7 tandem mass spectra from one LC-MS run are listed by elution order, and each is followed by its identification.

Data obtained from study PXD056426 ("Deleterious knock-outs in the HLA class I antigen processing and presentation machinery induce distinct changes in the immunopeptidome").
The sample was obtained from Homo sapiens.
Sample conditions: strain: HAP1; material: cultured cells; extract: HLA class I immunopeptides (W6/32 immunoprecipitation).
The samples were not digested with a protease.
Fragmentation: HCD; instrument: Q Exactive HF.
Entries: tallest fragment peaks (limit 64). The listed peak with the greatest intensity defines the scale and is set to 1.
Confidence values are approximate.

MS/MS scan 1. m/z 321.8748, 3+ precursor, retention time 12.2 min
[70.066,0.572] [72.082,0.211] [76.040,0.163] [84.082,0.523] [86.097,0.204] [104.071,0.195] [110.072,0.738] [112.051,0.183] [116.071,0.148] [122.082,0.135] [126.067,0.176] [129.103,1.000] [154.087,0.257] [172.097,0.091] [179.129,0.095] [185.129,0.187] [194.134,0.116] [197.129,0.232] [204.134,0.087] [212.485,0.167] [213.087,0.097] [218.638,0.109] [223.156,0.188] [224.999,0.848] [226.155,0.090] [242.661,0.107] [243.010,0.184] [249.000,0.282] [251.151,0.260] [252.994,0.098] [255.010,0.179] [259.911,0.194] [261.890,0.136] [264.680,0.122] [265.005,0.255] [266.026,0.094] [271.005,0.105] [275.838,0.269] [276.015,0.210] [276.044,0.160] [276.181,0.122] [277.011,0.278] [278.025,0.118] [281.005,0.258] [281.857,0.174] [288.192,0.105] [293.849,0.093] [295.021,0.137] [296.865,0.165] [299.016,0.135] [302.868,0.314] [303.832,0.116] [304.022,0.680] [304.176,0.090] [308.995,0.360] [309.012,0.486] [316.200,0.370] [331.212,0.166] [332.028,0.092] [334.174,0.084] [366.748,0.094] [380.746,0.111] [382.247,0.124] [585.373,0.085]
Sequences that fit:
* HLKGPKVKG - secure
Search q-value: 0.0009
Order not shown by the fragments: H1-L2, P5-K6
Fragment annotation: 76.040 is y1+, 204.134 is y2+, 264.680 is y5++, 585.373 is y6+, 251.151 is b2+, 218.638 is b4++, 331.212 is b6++, 380.746 is b7++, 223.156 is a2+, 316.200 is precursor-NH3+++, 382.247 is int GPKV, 70.066 is Imm-P, 72.082 is Imm-V, 84.082 is Imm-K-NH3, 86.097 is Imm-L/I, 110.072 is Imm-H

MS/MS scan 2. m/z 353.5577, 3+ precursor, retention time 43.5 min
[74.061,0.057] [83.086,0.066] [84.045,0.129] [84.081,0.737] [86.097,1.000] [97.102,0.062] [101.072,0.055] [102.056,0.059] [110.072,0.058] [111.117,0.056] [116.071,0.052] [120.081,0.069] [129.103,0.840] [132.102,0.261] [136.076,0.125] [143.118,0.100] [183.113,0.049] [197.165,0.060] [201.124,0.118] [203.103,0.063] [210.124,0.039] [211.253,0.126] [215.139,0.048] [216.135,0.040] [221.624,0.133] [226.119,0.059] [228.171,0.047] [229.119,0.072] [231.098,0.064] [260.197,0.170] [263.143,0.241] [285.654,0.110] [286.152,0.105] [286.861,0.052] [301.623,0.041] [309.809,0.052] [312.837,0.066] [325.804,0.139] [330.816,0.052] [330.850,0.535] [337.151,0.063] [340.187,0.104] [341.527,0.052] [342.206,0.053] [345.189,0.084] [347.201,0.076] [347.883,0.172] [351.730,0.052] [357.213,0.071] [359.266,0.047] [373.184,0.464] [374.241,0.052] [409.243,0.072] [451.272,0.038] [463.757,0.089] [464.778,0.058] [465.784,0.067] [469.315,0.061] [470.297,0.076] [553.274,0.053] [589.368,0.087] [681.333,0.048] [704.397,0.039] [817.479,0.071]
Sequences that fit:
* KLDLSKNKL - secure
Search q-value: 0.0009
Order not shown by the fragments: S5-K6
Fragment annotation: 132.102 is y1+, 260.197 is y2+, 374.241 is y3+, 589.368 is y5+, 351.730 is y6++, 817.479 is y7+, 409.243 is y7++, 465.784 is y8++, 357.213 is b3+, 470.297 is b4+, 340.187 is b3-NH3+, 347.883 is precursor-NH3+++, 84.081 is Imm-K-NH3, 86.097 is Imm-L/I

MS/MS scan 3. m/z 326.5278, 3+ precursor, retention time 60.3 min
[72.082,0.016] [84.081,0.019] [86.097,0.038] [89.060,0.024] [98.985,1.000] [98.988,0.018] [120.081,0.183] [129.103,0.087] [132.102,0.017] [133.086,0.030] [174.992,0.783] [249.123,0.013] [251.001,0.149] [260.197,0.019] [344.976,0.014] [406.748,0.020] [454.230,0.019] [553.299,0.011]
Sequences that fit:
* FEDKVVKL - probable
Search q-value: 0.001
Order not shown by the fragments: F1-V6
Fragment annotation: 132.102 is y1+, 260.197 is y2+, 406.748 is y7-H2O++, 249.123 is a2+, 72.082 is Imm-V, 84.081 is Imm-K-NH3, 86.097 is Imm-L/I, 120.081 is Imm-F

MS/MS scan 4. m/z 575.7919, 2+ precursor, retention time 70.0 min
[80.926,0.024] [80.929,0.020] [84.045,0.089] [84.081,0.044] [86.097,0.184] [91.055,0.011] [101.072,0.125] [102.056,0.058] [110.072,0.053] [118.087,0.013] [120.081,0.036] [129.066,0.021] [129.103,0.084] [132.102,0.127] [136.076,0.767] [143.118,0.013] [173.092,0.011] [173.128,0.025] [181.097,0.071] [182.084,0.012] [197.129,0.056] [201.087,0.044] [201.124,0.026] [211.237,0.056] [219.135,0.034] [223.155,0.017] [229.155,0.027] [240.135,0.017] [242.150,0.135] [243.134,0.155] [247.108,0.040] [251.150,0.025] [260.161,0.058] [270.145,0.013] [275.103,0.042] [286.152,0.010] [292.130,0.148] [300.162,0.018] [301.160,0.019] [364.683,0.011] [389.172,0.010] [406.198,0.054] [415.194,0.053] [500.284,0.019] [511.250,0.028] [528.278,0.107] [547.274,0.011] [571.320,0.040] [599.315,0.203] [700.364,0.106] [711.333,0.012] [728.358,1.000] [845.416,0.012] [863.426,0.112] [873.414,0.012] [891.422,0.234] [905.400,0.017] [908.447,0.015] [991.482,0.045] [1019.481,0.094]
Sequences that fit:
* REEIAEYQL - secure
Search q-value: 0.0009
Order not shown by the fragments: R1-E2
Fragment annotation: 132.102 is y1+, 260.161 is y2+, 286.152 is b2+, 415.194 is b3+, 528.278 is b4+, 599.315 is b5+, 300.162 is b5++, 728.358 is b6+, 364.683 is b6++, 891.422 is b7+, 1019.481 is b8+, 242.150 is y2-H2O+, 243.134 is y2-NH3+, 406.198 is y3-NH3+, 511.250 is b4-NH3+, 711.333 is b6-NH3+, 873.414 is b7-H2O+, 500.284 is a4+, 571.320 is a5+, 700.364 is a6+, 863.426 is a7+, 991.482 is a8+, 173.092 is int AE-CO, 201.087 is int AE, 292.130 is int YQ, 84.045 is Imm-E-H2O, 86.097 is Imm-L/I, 101.072 is Imm-Q, 102.056 is Imm-E, 136.076 is Imm-Y

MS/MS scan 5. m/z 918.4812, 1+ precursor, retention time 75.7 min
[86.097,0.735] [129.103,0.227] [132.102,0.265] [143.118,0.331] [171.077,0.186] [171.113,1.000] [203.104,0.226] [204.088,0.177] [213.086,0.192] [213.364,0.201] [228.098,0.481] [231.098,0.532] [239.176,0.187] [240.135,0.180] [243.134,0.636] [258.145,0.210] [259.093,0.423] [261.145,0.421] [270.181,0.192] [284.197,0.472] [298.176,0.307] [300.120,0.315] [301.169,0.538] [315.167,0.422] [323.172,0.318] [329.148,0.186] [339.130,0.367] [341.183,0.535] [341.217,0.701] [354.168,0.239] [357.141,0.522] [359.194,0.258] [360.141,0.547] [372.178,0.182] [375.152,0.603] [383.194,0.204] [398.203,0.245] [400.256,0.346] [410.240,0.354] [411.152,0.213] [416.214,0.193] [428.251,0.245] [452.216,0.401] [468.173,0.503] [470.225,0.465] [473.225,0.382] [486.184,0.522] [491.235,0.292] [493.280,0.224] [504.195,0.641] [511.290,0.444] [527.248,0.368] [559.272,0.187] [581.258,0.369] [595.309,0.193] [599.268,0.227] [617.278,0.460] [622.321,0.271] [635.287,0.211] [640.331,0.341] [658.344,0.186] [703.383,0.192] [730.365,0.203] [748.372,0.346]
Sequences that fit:
* AVIGSTEEL - secure
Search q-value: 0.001
Order not shown by the fragments: A1-V2, T6-E7
Fragment annotation: 132.102 is y1+, 261.145 is y2+, 491.235 is y4+, 635.287 is y6+, 748.372 is y7+, 171.113 is b2+, 284.197 is b3+, 341.217 is b4+, 428.251 is b5+, 658.344 is b7+, 243.134 is y2-H2O+, 372.178 is y3-H2O+, 473.225 is y4-H2O+, 617.278 is y6-H2O+, 730.365 is y7-H2O+, 410.240 is b5-H2O+, 511.290 is b6-H2O+, 640.331 is b7-H2O+, 143.118 is a2+, 400.256 is a5+, 240.135 is int IGS-H2O, 258.145 is int IGS, 270.181 is int VIG, 359.194 is int IGST, 360.141 is int TEE, 375.152 is int GSTE, 86.097 is Imm-L/I

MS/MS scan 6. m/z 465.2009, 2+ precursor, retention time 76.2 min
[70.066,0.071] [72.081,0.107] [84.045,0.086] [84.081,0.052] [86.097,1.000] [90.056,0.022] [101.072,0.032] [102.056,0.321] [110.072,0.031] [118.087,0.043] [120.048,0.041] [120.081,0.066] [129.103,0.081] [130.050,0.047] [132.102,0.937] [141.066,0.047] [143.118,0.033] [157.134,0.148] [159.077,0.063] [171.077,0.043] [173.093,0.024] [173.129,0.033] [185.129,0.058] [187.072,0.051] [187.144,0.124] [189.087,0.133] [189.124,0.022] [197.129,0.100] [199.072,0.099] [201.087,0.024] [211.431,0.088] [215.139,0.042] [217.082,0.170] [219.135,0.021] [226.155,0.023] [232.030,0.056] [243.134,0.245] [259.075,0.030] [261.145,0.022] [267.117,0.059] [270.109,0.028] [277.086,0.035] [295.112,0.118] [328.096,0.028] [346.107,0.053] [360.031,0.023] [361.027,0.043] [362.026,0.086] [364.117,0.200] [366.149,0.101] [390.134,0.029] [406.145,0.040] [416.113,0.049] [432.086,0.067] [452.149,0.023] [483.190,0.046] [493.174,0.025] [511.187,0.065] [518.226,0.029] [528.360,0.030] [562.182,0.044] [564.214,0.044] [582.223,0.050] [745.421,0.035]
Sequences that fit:
* SEM(ox)FASEL - secure
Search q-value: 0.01
Order not shown by the fragments: S1-E2
Fragment annotation: 132.102 is y1+, 261.145 is y2+, 217.082 is b2+, 364.117 is b3+, 511.187 is b4+, 582.223 is b5+, 243.134 is y2-H2O+, 199.072 is b2-H2O+, 346.107 is b3-H2O+, 493.174 is b4-H2O+, 518.226 is b5-CH4SO+, 564.214 is b5-H2O+, 189.087 is a2+, 483.190 is a4+, 141.066 is int AS-H2O, 159.077 is int AS, 259.075 is int EM(ox)-H2O, 267.117 is int M(ox)F-CO, 277.086 is int EM(ox), 295.112 is int M(ox)F, 366.149 is int M(ox)FA, 84.045 is Imm-E-H2O, 86.097 is Imm-L/I, 102.056 is Imm-E, 120.081 is Imm-F

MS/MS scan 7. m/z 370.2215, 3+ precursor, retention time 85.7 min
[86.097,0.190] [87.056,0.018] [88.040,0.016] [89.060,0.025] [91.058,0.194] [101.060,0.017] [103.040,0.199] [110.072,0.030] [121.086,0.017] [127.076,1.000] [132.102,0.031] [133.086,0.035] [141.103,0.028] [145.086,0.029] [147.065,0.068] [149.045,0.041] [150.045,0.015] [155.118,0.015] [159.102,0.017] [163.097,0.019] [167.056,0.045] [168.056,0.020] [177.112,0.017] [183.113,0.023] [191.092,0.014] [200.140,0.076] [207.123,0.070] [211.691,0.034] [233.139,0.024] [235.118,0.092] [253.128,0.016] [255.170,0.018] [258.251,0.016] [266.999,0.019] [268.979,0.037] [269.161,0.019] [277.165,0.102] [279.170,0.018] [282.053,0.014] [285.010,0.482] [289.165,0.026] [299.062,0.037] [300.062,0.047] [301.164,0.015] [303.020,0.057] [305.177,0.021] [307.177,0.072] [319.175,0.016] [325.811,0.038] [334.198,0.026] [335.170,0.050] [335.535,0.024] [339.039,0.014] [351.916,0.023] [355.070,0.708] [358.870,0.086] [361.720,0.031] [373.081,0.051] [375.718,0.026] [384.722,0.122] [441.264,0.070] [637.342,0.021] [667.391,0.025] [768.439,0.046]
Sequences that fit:
* NLLTERIHL - probable
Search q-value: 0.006
Order not shown by the fragments: N1-L2, E5-I7
Fragment annotation: 132.102 is y1+, 269.161 is y2+, 667.391 is y5+, 334.198 is y5++, 768.439 is y6+, 384.722 is y6++, 441.264 is y7++, 375.718 is y6-H2O++, 87.056 is a1+, 200.140 is a2+, 86.097 is Imm-L/I, 110.072 is Imm-H